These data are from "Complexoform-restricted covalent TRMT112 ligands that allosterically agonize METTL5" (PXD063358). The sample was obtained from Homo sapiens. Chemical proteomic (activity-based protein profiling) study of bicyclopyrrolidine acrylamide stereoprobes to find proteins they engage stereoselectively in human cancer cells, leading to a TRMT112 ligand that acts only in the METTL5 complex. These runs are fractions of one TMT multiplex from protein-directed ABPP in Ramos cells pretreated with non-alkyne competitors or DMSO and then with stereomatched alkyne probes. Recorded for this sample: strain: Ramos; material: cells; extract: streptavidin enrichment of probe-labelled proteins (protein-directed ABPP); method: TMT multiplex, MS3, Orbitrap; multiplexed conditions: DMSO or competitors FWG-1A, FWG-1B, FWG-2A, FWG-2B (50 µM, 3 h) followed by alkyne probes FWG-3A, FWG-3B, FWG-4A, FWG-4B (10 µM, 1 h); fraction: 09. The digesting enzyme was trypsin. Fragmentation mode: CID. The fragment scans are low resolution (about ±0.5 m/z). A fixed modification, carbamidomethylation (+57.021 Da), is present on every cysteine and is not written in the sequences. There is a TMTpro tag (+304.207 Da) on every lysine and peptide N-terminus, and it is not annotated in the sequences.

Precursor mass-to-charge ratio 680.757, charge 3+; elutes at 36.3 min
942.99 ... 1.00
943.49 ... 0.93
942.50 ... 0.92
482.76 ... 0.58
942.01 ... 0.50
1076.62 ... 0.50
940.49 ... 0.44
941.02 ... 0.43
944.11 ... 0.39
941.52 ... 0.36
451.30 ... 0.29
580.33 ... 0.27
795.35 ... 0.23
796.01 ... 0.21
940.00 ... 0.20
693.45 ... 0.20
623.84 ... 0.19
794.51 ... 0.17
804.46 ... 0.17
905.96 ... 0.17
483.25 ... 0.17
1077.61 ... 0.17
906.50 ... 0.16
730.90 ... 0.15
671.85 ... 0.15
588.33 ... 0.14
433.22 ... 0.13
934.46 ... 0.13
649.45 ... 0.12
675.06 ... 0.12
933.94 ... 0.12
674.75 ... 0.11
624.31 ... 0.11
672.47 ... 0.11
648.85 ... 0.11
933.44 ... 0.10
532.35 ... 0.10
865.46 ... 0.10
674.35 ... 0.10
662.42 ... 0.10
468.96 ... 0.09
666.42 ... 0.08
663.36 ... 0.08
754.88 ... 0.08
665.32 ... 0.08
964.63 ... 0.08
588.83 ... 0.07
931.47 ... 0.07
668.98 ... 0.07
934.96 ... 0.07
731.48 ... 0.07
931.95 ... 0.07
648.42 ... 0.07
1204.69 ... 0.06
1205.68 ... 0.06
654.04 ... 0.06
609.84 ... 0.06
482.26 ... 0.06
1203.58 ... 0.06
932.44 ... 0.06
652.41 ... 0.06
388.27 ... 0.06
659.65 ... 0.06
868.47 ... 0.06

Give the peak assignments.
451.30 [y1], 580.33 [y2], 693.45 [y3], 794.51 [y4], 865.46 [y5], 1076.62 [y7], 754.88 [y8 2+], 804.46 [y9 2+], 532.35 [b2], 964.63 [b3], 482.76 [b3 2+], 588.33 [b5 2+], 623.84 [b6 2+], 674.35 [b7 2+], 730.90 [b8 2+], 433.22 [b1 or y5 2+], 795.35 [b9 2+ or y9-H2O 2+], 1077.61 [y7 M+1]

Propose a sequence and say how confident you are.
  QVKPNATLEK, very high, 99%

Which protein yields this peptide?
Ceramide synthase 4 (CERS4, Q9HA82), residues 77 to 86.

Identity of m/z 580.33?
The peak at m/z 580.33 is the ion y2, which here means the last 2 residues (EK), charge 1+.

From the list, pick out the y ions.
y1, y2, y3, y4, y5, y7, y8 and y9.